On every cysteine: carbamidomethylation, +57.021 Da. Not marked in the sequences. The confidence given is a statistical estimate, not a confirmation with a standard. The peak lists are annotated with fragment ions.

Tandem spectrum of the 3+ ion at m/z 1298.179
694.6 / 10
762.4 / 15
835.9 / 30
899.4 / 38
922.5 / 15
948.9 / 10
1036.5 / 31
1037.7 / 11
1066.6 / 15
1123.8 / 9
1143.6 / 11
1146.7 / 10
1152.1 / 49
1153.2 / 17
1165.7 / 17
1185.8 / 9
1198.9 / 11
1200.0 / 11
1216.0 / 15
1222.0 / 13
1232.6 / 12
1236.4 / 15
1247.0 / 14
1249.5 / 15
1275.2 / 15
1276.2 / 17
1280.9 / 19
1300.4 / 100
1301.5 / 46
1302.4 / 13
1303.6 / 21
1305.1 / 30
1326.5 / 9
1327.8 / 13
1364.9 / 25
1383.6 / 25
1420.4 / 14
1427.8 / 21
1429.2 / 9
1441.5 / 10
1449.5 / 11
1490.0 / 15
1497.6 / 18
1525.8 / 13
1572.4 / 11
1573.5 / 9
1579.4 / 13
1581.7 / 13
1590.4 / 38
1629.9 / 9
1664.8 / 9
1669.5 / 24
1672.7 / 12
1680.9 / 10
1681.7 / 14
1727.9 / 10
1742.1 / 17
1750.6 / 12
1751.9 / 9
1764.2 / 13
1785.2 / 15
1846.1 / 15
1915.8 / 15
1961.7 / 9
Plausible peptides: not identified
Neutral mass: 3891.515 Da

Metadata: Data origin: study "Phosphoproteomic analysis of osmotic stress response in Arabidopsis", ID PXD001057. The sample is from Arabidopsis thaliana. Sample conditions: strain: Columbia-0; genotype: wild type; time: 10 d growth, 5 min treatment; medium: modified Murashige and Skoog liquid medium with 1% sucrose; extract: soluble fraction, phosphopeptides enriched by TiO2; fraction: SCX fraction 7. Spectra from LTQ Orbitrap. Fragment m/z values are accurate only to about 0.5.